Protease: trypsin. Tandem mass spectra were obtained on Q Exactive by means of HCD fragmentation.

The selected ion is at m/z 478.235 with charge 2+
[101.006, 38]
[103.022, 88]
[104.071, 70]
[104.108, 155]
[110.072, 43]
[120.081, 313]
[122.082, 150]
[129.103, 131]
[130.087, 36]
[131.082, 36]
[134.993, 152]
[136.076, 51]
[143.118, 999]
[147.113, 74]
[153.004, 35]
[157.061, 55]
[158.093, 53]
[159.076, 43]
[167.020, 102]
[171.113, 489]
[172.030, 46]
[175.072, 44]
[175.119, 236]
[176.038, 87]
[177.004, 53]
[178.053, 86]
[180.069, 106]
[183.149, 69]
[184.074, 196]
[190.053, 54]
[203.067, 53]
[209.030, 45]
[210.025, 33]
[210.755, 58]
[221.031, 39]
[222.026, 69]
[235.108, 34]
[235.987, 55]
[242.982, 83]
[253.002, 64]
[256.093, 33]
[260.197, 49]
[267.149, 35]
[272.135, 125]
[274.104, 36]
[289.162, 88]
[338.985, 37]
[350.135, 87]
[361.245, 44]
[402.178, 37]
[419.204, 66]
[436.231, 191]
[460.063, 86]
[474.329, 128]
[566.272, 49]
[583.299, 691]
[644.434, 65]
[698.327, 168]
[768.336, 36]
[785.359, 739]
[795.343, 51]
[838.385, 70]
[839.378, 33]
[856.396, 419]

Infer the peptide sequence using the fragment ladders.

Taking the precursor at m/z 478.235 with its charge of 2+, we get a neutral mass of 954.455 Da.

y ladder (C-terminus first), start = water + proton (19.018):
y1 175.119: +156.101 = R
y2 289.162: +114.043 = N
y3 436.231: +147.069 = F
y4 583.299: +147.068 = F
y5 698.327: +115.028 = D
y6 785.359: +87.032 = S
y7 856.396: +71.037 = A
Final y -> MH+: 99.07 = V

The spectrum is assigned to VASDFFNR, calculated mass 954.456 Da.

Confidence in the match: 99%
Fragment ions: y1 = 175.119; y2 = 289.162; y3 = 436.231; y4 = 583.299; y5 = 698.327; y6 = 785.359; y7 = 856.396; b2 = 171.113; y1-NH3 = 158.093; y2-NH3 = 272.135; y3-NH3 = 419.204; y4-NH3 = 566.272; y6-NH3 = 768.336; y7-H2O = 838.385; a2 = 143.118; AS-CO internal = 131.082; AS internal = 159.076; SD-CO internal = 175.072; SD internal = 203.067; ASD-H2O internal = 256.093; ASD internal = 274.104; SDF internal = 350.135; imm(F) = 120.081